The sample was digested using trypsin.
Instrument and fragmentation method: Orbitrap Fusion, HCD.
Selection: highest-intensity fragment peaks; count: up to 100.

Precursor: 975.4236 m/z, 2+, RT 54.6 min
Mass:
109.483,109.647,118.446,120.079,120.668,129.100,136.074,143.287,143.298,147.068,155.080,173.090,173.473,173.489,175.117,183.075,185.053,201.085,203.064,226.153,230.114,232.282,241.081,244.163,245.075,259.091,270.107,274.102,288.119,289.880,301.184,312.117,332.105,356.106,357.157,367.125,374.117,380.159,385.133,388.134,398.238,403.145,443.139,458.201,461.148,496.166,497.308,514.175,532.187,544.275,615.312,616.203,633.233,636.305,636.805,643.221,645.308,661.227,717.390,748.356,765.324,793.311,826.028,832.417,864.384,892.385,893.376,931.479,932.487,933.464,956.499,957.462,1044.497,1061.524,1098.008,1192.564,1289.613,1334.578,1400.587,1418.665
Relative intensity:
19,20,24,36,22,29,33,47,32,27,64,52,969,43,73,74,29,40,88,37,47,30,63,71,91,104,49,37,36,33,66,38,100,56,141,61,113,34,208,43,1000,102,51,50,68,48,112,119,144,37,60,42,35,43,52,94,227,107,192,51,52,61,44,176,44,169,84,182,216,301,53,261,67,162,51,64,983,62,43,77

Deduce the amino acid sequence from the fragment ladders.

The precursor ion at m/z 975.4236 carries charge 2+, so its neutral mass is 1948.833 Da.

y ions in order from the C-terminus, measured from water plus a proton (19.018):
y2 244.163: +225.145 = possibly K + P (order not shown)
y3 301.184: +57.021 = G
y4 398.238: +97.054 = P
y5 497.308: +99.070 = V
y7 717.390: +220.082 = possibly G + Y (order not shown)
y8 832.417: +115.027 = D
y9 933.464: +101.047 = T
y10 1061.524: +128.060 = Q
y11 1192.564: +131.040 = M
y12 1289.613: +97.049 = P
y13 1418.665: +129.052 = E
What remains between the final y ion and the whole peptide (MH+)? 531.17 = a stretch that the mass alone does not identify

The b ladder begins at 1.007 (a proton) and is read from the N-terminus:
b2 201.085: +200.078 = possibly A + E (order not shown)
b3 288.119: +87.034 = S
b4 403.145: +115.026 = D
b5 532.187: +129.042 = E
b6 661.227: +129.040 = E

From these steps alone: [gap 200.078]SDEEPMQTD[gap 220.082]VPG[gap 225.145].

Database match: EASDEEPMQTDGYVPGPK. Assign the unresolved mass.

200.078 Da is EA, whose residues add up to 200.080.
220.082 Da is GY, whose residues add up to 220.085.
225.145 Da is PK, whose residues add up to 225.148.
Whole peptide: calculated 1948.836 Da, measured 1948.833.

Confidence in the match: 99%
Assigned peaks: 244.16 -> y2 +PK, 301.18 -> y3 +G, 398.24 -> y4 +P, 497.31 -> y5 +V, 717.39 -> y7 +GY, 832.42 -> y8 +D, 933.46 -> y9 +T, 1061.52 -> y10 +Q, 1192.56 -> y11 +M, 1289.61 -> y12 +P, 645.31 -> y12^2, 1418.67 -> y13 +E, 201.09 -> b2 +EA, 288.12 -> b3 +S, 403.15 -> b4 +D, 532.19 -> b5 +E, 661.23 -> b6 +E, 129.10 -> y1-18, 226.15 -> y2-18, 1044.50 -> y10-17, 636.31 -> y12-18^2, 636.81 -> y12-17^2, 183.08 -> b2-18, 270.11 -> b3-18, 385.13 -> b4-18, 514.18 -> b5-18, 643.22 -> b6-18, 173.09 -> a2, 633.23 -> a6, 155.08 -> PG internal, 185.05 -> SD-18 internal, 203.06 -> SD internal, 230.11 -> QT internal, 241.08 -> EE-18 internal, 245.08 -> DE internal, 259.09 -> EE internal, 274.10 -> ASD internal, 332.11 -> SDE internal, 356.11 -> DEE-18 internal, 357.16 -> PMQ internal, 374.12 -> DEE internal, 461.15 -> SDEE internal, 136.07 -> imm(Y)